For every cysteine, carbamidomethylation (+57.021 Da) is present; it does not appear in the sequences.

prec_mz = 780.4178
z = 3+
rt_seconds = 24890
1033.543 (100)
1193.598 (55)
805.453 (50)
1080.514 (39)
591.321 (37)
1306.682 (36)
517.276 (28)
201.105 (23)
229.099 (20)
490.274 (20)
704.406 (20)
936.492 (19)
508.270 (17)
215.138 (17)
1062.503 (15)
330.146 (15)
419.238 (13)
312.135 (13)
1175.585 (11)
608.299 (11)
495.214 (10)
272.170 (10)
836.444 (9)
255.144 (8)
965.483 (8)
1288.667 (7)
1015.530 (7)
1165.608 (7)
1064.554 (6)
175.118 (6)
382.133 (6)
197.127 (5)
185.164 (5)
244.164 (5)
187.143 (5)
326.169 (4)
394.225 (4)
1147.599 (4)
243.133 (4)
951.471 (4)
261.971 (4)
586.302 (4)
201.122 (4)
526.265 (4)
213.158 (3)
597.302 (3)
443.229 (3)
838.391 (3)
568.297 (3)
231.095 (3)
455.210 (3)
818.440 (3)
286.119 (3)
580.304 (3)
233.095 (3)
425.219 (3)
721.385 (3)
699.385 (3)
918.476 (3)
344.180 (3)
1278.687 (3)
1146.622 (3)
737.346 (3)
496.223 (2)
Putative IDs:
1. EITELLHEDIIPMTLTAFPR - confident
Mass error: +3.1 ppm
Explained intensity: 89%
Bonds covered: 17 of 19
Protein match: Glutamate--cysteine ligase (TRIADDRAFT_27750, B3S219)
Protein positions: 130-149
Assigned peaks: y9 (1033.543), b10 (1193.598), y7 (805.453), b9 (1080.514), y5 (591.321), b11 (1306.682), y9++ (517.276), int. PM-CO (201.105), int. PM (229.099), y4 (490.274), y6 (704.406), y8 (936.492), y9-H2O++ (508.270), a2 (215.138), b9-H2O (1062.503), int. PMT (330.146), y3 (419.238), int. PMT-H2O (312.135), b10-H2O (1175.585), int. LHED (495.214), y2 (272.170), b7 (836.444), y2-NH3 (255.144), b8 (965.483), b11-H2O (1288.667), y9-H2O (1015.530), a10 (1165.608), y1 (175.118), int. HED (382.133), b3-H2O (326.169), y7-H2O++ (394.225), b2 (243.133), b5 (586.302), b10++ (597.302), int. IPMT (443.229), b5-H2O (568.297), int. TE (231.095), b4-H2O (455.210), b7-H2O (818.440), int. MT (233.095), b6 (699.385), y8-H2O (918.476), b3 (344.180), a11 (1278.687), y10 (1146.622)

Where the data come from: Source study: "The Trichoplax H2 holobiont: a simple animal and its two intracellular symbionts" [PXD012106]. The sample comes from Trichoplax sp. H2. Proteins were proteolysed with trypsin. Peptides were fragmented with HCD and the spectra were recorded on Q Exactive.